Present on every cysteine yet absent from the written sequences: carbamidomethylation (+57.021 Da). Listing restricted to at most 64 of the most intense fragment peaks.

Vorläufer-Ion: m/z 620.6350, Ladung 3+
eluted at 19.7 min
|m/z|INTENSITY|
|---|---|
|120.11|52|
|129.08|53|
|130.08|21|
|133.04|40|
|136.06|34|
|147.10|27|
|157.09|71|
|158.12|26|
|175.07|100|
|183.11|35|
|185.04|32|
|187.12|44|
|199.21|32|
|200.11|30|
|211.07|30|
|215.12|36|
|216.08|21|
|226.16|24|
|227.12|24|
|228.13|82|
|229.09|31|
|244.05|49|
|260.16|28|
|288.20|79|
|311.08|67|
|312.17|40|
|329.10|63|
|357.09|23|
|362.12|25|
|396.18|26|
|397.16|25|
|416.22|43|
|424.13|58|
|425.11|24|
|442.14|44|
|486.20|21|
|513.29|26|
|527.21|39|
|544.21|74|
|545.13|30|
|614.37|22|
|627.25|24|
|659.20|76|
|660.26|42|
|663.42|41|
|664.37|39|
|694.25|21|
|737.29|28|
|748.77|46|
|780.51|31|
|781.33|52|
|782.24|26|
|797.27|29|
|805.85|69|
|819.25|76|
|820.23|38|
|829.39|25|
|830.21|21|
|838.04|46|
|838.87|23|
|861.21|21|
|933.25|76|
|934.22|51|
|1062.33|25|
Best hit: LNTIIDQENCDQQLR
How sure: 99%
Modifications: only the fixed ones
Molecular formula: C75H126N24O29S
Precursor error: -0.6 ppm
Cleavages seen: 11 of 14
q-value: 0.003
Organism: Drosophila melanogaster
Precursor neutral mass: 1858.883 Da
Ions assigned:
* 175.07 = y1
* 288.20 = y2
* 416.22 = y3
* 544.21 = y4
* 659.20 = y5
* 819.25 = y6
* 933.25 = y7
* 1062.33 = y8
* 228.13 = b2
* 329.10 = b3
* 442.14 = b4
* 211.07 = b2-NH3
* 311.08 = b3-H2O
* 424.13 = b4-H2O
* 545.13 = y4 isotope
* 660.26 = y5 isotope
* 820.23 = y6 isotope
* 934.22 = y7 isotope

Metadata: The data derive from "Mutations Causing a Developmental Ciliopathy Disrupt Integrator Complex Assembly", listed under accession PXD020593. Organisms in this study: Drosophila melanogaster and Homo sapiens. Recorded for this sample: strain: S2. The protease here was trypsin. Instrument = Orbitrap Fusion. Fragment tolerance: 0.5 m/z.